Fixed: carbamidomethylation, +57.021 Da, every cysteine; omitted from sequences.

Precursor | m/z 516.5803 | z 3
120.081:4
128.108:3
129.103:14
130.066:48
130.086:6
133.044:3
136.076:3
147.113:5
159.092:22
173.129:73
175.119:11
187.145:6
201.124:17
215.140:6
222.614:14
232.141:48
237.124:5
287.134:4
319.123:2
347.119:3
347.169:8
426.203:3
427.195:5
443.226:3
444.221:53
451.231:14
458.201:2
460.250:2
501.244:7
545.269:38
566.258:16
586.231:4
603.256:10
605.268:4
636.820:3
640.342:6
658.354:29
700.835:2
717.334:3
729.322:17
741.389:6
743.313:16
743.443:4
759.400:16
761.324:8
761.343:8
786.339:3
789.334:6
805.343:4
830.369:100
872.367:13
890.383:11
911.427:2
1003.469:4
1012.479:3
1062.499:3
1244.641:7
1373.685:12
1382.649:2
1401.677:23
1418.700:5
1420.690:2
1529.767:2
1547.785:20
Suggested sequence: KDAQCWTLTPDGR
Confidence in the match: 99%
Mods: only the fixed ones; Chemical formula: C65H102N20O22S; Calculated monoisotopic mass: 1546.7198 Da; Error: -0.5 ppm; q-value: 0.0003; Neutral mass: 1546.719 Da; Order not fixed by the main ion series: K1-Q4
Assigned peaks: 133.044 Imm-C(cam), 159.092 Imm-W, 175.119 y1, 222.614 y4^2, 232.141 y2, 347.169 y3, 426.203 b4-NH3, 427.195 y4-NH3, 443.226 b4, 444.221 y4, 545.269 y5, 586.231 b5-NH3, 603.256 b5, 640.342 y6-H2O, 658.354 y6, 741.389 y7-H2O, 759.400 y7, 761.343 a6, 789.334 b6, 872.367 b7-H2O, 890.383 b7, 1003.469 b8

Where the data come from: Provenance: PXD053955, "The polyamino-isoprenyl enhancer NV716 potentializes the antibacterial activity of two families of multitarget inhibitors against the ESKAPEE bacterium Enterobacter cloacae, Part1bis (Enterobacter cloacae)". The sample is from Enterobacter cloacae. The sample: strain: ATCC 23355; material: cell lysate; extract: streptavidin enrichment of click-labelled proteins. The sample was digested using trypsin. MS used: Q Exactive Plus. Multiply charged fragments may be listed at their singly charged m/z, since the data were charge-deconvoluted.